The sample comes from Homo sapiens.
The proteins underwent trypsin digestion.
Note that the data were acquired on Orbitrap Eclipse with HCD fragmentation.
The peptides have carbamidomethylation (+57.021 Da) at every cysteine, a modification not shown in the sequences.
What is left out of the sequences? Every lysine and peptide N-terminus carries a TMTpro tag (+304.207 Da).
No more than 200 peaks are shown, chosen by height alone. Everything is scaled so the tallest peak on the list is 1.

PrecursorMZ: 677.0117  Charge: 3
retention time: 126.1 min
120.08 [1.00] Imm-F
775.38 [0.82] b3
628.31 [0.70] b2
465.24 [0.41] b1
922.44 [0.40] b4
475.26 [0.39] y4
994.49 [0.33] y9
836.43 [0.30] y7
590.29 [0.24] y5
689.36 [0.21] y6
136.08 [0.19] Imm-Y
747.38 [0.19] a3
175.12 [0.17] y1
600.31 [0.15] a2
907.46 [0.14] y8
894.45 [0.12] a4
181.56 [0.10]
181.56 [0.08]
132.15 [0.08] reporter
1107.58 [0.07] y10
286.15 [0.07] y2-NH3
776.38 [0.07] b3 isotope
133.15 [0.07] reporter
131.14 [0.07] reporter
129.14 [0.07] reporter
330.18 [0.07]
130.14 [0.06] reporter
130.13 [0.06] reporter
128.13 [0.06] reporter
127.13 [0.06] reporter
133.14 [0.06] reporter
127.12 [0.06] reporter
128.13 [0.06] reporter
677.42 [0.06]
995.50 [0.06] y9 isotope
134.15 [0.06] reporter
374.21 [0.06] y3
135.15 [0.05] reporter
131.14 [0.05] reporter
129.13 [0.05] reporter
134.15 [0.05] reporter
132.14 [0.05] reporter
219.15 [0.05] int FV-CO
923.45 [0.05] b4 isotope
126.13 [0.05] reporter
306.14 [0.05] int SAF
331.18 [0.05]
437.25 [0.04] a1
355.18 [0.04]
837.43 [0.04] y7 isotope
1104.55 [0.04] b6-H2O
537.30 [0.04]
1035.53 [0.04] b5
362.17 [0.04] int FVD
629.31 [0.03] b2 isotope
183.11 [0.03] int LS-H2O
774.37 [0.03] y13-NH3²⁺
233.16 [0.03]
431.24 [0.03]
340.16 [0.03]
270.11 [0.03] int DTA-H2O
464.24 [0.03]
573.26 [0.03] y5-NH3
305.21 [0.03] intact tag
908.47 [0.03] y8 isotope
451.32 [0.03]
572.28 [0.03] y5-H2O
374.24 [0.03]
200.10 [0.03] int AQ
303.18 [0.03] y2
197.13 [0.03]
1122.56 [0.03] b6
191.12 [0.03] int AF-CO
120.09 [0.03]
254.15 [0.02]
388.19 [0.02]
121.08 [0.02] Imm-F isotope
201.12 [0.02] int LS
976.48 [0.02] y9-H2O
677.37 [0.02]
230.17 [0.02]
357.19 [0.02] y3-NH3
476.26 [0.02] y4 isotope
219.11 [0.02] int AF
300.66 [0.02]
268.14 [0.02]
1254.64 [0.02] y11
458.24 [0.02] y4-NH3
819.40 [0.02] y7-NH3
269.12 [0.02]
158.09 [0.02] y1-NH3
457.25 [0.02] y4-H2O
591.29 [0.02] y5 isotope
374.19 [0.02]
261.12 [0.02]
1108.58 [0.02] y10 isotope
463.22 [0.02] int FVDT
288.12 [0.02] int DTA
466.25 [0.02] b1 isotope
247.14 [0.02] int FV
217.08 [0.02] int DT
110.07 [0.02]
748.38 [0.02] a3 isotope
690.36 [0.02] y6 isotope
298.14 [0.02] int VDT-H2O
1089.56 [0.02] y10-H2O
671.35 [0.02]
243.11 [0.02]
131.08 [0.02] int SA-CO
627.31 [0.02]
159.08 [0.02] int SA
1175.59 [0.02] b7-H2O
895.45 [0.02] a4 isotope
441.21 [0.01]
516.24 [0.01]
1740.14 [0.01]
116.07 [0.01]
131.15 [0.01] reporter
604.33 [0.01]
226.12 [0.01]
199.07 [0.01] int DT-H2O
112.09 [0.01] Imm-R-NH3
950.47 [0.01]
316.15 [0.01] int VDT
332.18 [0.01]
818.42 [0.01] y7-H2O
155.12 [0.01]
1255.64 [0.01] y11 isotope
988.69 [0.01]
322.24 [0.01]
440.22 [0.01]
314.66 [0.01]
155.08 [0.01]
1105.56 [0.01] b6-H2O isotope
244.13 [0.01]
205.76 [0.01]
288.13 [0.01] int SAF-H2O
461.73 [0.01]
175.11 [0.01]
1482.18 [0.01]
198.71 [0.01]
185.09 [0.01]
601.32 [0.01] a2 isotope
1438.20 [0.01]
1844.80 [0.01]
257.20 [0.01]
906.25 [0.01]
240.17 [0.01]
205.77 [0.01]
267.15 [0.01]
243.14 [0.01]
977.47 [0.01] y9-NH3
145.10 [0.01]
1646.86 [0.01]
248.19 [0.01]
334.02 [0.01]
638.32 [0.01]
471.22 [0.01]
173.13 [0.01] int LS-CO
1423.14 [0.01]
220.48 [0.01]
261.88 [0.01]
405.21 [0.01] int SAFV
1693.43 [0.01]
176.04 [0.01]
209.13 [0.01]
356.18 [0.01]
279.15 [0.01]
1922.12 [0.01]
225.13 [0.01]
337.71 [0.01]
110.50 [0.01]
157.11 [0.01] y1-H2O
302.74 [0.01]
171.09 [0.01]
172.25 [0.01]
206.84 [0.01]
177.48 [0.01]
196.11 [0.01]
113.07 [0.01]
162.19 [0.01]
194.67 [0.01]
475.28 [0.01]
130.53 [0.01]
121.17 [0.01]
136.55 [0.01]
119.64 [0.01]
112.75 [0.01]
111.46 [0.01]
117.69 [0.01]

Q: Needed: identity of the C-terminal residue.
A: Arginine, R.

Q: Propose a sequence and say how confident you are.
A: CYFFLSAFVDTAQR
Confidence in the match: confident, 99%

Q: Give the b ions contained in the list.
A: b1, b2, b3, b4, b5 and b6.